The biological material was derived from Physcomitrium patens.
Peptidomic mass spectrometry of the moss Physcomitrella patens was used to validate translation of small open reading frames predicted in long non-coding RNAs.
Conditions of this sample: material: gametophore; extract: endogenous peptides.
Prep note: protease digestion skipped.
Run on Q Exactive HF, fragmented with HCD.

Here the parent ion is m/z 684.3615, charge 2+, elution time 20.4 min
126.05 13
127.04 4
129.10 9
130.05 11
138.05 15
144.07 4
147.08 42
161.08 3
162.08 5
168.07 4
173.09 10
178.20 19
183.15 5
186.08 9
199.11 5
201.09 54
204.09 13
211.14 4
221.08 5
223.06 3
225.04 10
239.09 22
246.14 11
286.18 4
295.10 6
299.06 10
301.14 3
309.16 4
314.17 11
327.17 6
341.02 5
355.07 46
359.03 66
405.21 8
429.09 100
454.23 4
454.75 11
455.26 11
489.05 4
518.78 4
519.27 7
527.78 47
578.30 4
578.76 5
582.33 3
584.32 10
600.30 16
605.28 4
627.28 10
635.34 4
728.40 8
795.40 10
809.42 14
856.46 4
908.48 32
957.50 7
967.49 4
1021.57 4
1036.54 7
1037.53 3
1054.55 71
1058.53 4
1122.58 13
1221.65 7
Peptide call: AEIPTQKPAADVQ
Probability: 99%
Molecular formula: C59H98N16O21; Precursor mass error: -0.6 ppm; Precursor neutral mass: 1366.708 Da
Ions assigned: {"130.05": "y1-NH3", "147.08": "y1", "173.09": "a2", "201.09": "b2", "246.14": "y2", "286.18": "a3", "309.16": "int(PTQ-H2O)", "314.17": "b3", "327.17": "int(PTQ)", "454.23": "int(PAADV)", "455.26": "int(PTQK)", "518.78": "y10-H2O++", "519.27": "y10-NH3++", "527.78": "y10++", "584.32": "y11++", "600.30": "y6", "728.40": "y7", "856.46": "y8", "957.50": "y9", "1036.54": "y10-H2O", "1037.53": "y10-NH3", "1054.55": "y10", "1122.58": "b11", "1221.65": "b12"}